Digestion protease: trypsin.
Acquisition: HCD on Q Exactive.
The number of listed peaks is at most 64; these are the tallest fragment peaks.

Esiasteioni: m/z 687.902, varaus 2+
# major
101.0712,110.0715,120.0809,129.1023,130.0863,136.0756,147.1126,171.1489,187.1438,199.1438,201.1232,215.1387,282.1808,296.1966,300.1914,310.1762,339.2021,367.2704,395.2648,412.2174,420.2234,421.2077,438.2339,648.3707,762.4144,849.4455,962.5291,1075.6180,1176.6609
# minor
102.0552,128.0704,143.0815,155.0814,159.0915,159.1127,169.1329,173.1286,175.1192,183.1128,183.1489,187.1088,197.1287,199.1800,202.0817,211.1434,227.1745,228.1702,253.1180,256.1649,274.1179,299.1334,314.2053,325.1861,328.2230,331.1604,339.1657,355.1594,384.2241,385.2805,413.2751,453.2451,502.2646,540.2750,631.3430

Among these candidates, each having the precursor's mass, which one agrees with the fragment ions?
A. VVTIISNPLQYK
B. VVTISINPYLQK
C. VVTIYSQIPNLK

A, VVTIISNPLQYK. Matched b and y ions: 12 for A, 9 for B and 7 for C.

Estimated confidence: 99%
Peak assignments:
101.0712 immonium Q
129.1023 y1-H2O
130.0863 y1-NH3
136.0756 immonium Y
147.1126 y1
171.1489 a2
173.1286 int VT-CO
183.1128 int VT-H2O
183.1489 int PL-CO
187.1438 int TI-CO
197.1287 int TI-H2O
199.1438 b2
199.1800 int II-CO
201.1232 int VT
202.0817 int SN
211.1434 int PL
215.1387 int TI
227.1745 int II
282.1808 b3-H2O
296.1966 int VTI-H2O
299.1334 int SNP
300.1914 b3
310.1762 y2
314.2053 int VTI
325.1861 int NPL
328.2230 int TII
339.2021 int PLQ
385.2805 a4
395.2648 b4-H2O
412.2174 int ISNP
413.2751 b4
420.2234 y3-H2O
421.2077 y3-NH3
438.2339 y3
453.2451 int NPLQ
502.2646 int PLQY
631.3430 y5-NH3
648.3707 y5
762.4144 y6
849.4455 y7
962.5291 y8
1075.6180 y9
1176.6609 y10